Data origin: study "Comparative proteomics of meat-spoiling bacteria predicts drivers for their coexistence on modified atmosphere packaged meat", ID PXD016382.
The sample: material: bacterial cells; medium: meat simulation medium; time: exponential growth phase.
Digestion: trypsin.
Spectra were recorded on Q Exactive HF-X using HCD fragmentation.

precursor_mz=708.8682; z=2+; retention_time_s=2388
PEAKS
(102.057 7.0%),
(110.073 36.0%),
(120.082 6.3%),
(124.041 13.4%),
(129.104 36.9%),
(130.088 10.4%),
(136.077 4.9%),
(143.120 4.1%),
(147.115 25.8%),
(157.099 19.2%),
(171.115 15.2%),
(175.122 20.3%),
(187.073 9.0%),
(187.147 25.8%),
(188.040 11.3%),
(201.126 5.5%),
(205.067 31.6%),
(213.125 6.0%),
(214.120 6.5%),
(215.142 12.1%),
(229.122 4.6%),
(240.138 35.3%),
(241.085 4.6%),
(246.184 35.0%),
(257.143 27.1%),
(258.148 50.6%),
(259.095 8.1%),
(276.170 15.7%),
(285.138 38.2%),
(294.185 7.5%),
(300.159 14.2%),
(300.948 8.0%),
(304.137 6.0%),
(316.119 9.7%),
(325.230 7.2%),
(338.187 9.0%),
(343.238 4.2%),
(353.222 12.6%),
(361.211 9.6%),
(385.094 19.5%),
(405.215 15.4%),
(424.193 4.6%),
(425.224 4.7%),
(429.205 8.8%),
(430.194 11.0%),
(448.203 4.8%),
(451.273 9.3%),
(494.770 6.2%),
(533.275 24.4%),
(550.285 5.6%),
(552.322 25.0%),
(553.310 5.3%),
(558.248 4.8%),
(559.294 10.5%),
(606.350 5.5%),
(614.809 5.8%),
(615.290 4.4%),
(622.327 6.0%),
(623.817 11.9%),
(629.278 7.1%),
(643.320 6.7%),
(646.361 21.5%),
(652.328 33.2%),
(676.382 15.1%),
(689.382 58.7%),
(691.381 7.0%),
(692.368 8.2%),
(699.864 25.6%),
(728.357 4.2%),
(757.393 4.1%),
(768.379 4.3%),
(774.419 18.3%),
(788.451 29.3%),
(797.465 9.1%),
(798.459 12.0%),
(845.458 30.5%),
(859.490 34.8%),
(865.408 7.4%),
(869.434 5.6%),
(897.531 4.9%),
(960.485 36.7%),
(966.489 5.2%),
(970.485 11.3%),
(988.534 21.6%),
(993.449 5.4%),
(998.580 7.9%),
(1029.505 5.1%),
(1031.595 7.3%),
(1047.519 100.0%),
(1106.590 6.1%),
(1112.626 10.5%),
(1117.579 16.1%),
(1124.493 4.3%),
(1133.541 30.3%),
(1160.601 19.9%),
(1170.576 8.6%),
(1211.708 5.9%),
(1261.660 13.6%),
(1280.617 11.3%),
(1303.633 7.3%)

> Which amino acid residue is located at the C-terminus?
R = arginine.

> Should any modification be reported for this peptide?
The answer is no.

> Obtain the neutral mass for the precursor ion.
The calculation (m/z − 1.00728) × 2 returns 1415.722 Da.

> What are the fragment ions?
imm. E (102.06), imm. H (110.07), imm. Y (136.08), a2 (143.12), b2 (171.12), y1 (175.12), b3 (300.16), internal GEE (316.12), y2 (338.19), b4 (429.21), y3 (451.27), y8++ (494.77), y9-H2O++ (550.29), y4 (552.32), b5 (558.25), y9++ (559.29), y10-H2O++ (614.81), y10++ (623.82), y11-H2O++ (643.32), y11++ (652.33), y5 (689.38), prec-H2O++ (699.86), b7 (728.36), y6 (788.45), y7 (859.49), y8 (988.53), y9 (1117.58)

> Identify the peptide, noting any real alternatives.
{"LGEEEAVHTLYR": "99%"}
Likely interfering peptide: GVTLSDAQIQETR/2 at m/z 709.38, with b2 (157.10), b3 (258.15), y2 (276.17), y3 (405.22), y4 (533.28), y5 (646.36), y6 (774.42), y7 (845.46), y8 (960.49), y9 (1047.52), y10 (1160.60), y11 (1261.66)